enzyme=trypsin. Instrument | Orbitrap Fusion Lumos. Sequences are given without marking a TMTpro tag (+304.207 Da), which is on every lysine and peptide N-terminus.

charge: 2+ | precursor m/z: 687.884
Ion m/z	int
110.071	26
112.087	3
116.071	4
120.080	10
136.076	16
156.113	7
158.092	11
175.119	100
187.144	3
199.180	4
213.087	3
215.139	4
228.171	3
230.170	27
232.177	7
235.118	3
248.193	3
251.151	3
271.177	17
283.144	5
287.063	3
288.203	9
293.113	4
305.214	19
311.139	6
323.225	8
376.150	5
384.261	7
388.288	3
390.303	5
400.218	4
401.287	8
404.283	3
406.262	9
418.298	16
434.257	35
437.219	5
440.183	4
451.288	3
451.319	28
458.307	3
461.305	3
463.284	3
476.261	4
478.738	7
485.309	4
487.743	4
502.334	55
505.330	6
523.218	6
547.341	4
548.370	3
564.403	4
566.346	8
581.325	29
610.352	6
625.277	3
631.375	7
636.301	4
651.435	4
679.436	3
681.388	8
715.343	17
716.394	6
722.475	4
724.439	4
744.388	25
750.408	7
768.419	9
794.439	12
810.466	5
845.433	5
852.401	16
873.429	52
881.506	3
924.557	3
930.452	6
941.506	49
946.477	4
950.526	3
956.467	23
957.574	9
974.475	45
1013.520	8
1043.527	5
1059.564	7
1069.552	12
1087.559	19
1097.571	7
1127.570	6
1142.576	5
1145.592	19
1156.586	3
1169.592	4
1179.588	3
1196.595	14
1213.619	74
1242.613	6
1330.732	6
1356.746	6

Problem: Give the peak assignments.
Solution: {"175.119": "y1", "288.203": "y2", "401.287": "y3", "502.334": "y4", "631.375": "y5", "794.439": "y6", "941.506": "y7", "434.257": "b1", "581.325": "b2", "744.388": "b3", "873.429": "b4", "974.475": "b5", "1087.559": "b6", "158.092": "y1-NH3", "271.177": "y2-NH3", "384.261": "y3-NH3", "485.309": "y4-NH3", "956.467": "b5-H2O", "1069.552": "b6-H2O", "406.262": "a1", "716.394": "a3", "845.433": "a4", "946.477": "a5", "1059.564": "a6", "187.144": "int. TL-CO", "215.139": "int. TL", "283.144": "int. FY-CO", "293.113": "int. YE", "311.139": "int. FY", "440.183": "int. FYE", "112.087": "immonium R-NH3", "120.080": "immonium F", "136.076": "immonium Y", "305.214": "cleaved tag"}

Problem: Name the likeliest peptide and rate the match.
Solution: EFYETLLR
Certainty: firm

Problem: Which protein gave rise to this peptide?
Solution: Kynurenine formamidase (Afmid, Q8K4H1), residues 257 to 264.